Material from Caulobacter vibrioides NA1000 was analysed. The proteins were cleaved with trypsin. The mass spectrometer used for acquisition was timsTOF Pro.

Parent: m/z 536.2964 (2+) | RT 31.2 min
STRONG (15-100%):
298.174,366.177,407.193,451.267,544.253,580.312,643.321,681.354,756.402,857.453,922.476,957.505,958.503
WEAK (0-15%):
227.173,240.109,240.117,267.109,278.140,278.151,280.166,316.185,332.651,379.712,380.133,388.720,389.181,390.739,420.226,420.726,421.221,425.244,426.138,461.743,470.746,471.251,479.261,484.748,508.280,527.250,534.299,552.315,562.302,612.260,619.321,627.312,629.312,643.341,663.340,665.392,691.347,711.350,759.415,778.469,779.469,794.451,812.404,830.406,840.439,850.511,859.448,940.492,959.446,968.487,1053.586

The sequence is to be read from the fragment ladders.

At charge 2+, a precursor m/z of 536.2964 gives a neutral mass of 1070.578 Da.

y series (read from the C-terminus; start 19.018, water plus a proton):
y2 278.151: +259.133 = a gap consistent with K + M
y3 407.193: +129.042 = E
y4 544.253: +137.060 = H
y5 643.321: +99.068 = V
y6 756.402: +113.081 = L/I
y7 857.453: +101.051 = T
y8 958.503: +101.050 = T
Beyond the last y ion, up to the whole peptide (MH+): 113.08 = L/I

b ladder from the N-terminus, baseline proton = 1.007:
b 316.185: +315.178 = a stretch that the mass alone does not identify
b 665.392: +349.207 = a stretch that the mass alone does not identify
b 794.451: +129.059 = E
Last b ion to MH+ minus water: 259.12 = a gap consistent with K + M

That gives LTTLVHE<259.133>; these steps do not settle the rest. L = Leu or Ile.

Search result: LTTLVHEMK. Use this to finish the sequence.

259.133 Da is MK, whose residues add up to 259.135.
Its calculated mass is 1070.579 Da, and the precursor gives 1070.578.

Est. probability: 0.99
Annotation: 267.109 is internal-HE, 278.151 is y2+, 298.174 is b3-H2O+, 316.185 is b3+, 366.177 is internal-VHE, 388.720 is b7-H2O++, 389.181 is y3-H2O+, 407.193 is y3+, 420.226 is y7-H2O++, 420.726 is y7-H2O++ isotope, 451.267 is internal-TLVH, 470.746 is y8-H2O++, 471.251 is y8-H2O++ isotope, 479.261 is internal-LVHE, 544.253 is y4+, 643.321 is y5+, 665.392 is b6+, 756.402 is y6+, 794.451 is b7+, 840.439 is y7-NH3+, 857.453 is y7+, 940.492 is y8-H2O+, 958.503 is y8+